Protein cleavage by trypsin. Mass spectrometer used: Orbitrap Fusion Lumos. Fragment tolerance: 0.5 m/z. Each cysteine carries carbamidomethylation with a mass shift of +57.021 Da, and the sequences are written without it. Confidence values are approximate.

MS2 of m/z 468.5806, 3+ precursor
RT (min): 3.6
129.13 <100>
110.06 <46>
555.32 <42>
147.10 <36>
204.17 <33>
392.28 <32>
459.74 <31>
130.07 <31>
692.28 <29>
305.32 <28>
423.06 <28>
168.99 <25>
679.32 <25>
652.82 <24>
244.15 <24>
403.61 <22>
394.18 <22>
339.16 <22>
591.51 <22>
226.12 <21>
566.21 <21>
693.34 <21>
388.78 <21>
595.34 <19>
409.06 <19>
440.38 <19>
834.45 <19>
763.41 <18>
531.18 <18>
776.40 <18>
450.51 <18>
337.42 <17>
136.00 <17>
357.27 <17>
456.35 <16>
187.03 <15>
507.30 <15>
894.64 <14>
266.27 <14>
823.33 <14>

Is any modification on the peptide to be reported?
None.

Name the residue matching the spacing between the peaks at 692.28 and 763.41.
The peaks are 71.13 apart, matching alanine (A) with residue mass 71.04.

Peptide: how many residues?
Its length is 13 residues.

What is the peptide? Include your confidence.
VDKLNAAHYSTGK
Certainty: very strong, 99%
Runners-up: none found

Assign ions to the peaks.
{"imm(H)": 110.06, "y1-H2O+": 129.13, "imm(Y)": 136.00, "y1+": 147.10, "y2+": 204.17, "y3+": 305.32, "y4+": 392.28, "b4+": 456.35, "y10++": 531.18, "y5+": 555.32, "y11++": 595.34, "y12++": 652.82, "y6+": 692.28, "y7+": 763.41, "y8+": 834.45}

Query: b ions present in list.
b4.